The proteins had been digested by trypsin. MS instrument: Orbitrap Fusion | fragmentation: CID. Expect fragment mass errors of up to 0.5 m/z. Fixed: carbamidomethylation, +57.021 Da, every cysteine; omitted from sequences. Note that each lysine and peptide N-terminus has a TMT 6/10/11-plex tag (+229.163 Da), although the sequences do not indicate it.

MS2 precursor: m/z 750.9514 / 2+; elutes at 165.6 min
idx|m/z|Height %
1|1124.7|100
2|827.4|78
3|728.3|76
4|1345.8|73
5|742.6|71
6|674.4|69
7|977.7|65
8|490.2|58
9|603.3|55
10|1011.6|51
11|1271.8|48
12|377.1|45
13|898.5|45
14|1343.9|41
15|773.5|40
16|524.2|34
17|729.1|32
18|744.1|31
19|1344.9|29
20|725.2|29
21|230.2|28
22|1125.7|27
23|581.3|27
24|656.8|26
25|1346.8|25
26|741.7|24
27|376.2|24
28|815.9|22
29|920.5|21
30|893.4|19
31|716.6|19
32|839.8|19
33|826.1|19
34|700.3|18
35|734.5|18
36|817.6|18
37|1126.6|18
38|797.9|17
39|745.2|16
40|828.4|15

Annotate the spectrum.
y1 376.2
b1 377.1
y2 490.2
b2 524.2
b3 581.3
y3 603.3
y4 674.4
b4 728.3
b4 isotope 729.1
prec-H2O 2+ 741.7
y5 773.5
b5 827.4
b5 isotope 828.4
b6 898.5
y6 920.5
y7 977.7
b7 1011.6
y8 1124.7

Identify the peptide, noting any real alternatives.
FFGFVALNK - 99%